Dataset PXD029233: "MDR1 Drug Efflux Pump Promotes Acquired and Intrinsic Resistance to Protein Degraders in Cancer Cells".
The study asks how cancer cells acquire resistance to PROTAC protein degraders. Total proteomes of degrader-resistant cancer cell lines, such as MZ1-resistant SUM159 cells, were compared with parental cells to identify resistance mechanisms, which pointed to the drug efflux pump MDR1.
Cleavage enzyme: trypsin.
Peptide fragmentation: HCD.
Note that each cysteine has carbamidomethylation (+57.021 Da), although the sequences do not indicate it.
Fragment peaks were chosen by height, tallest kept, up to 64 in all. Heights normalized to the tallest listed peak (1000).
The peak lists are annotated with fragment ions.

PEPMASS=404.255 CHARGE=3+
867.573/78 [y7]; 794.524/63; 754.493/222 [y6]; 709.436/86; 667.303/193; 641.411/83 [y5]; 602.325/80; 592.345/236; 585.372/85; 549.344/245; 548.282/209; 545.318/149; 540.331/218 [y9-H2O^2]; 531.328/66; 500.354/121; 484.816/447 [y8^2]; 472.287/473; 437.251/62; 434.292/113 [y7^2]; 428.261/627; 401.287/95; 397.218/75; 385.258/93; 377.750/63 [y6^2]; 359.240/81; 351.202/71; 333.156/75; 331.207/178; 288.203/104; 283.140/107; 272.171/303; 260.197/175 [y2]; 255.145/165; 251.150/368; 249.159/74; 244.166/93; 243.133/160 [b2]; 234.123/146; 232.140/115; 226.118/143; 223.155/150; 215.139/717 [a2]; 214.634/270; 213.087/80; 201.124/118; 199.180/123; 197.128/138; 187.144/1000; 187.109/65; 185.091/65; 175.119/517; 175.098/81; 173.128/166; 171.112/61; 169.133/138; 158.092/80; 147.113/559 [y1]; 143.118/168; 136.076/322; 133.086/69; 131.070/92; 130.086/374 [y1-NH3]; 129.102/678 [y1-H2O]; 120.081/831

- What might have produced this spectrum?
  LETLLRPQLK
How sure: secure, 99%

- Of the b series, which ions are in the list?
  b2.

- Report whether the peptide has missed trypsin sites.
  No.

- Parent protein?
  Synaptojanin-2 (SYNJ2, O15056), residues 349 to 358.

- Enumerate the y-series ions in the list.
  y1, y2, y5, y6, y7 and y8.